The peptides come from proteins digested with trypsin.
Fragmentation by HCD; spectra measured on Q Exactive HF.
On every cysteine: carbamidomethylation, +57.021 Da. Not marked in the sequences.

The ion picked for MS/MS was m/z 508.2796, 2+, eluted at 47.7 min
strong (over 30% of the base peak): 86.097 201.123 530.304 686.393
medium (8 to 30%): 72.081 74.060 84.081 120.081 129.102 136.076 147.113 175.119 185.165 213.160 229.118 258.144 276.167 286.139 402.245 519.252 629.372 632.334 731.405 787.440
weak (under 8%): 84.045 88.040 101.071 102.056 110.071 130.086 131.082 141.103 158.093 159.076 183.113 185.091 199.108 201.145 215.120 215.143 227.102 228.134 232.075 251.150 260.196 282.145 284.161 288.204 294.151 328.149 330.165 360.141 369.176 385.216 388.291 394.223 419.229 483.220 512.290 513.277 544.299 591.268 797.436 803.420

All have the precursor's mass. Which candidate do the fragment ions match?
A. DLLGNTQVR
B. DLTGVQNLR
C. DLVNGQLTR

B, sequence DLTGVQNLR. Matched fragment ions of the b and y series: 6 for A, 10 for B and 5 for C.

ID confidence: secure, 99%
Matched peaks:
| m/z | ion |
|---|---|
| 72.081 | imm(V) |
| 74.060 | imm(T) |
| 84.045 | imm(Q-NH3) |
| 86.097 | imm(L/I) |
| 88.040 | a1 |
| 101.071 | imm(Q) |
| 131.082 | internal TG-CO |
| 158.093 | y1-NH3 |
| 159.076 | internal TG |
| 175.119 | y1 |
| 201.123 | a2 |
| 228.134 | internal VQ |
| 229.118 | b2 |
| 258.144 | internal TGV |
| 288.204 | y2 |
| 330.165 | b3 |
| 369.176 | b4-H2O |
| 385.216 | y3-NH3 |
| 394.223 | y7++ |
| 402.245 | y3 |
| 512.290 | y4-H2O |
| 513.277 | y4-NH3 |
| 530.304 | y4 |
| 629.372 | y5 |
| 686.393 | y6 |
| 787.440 | y7 |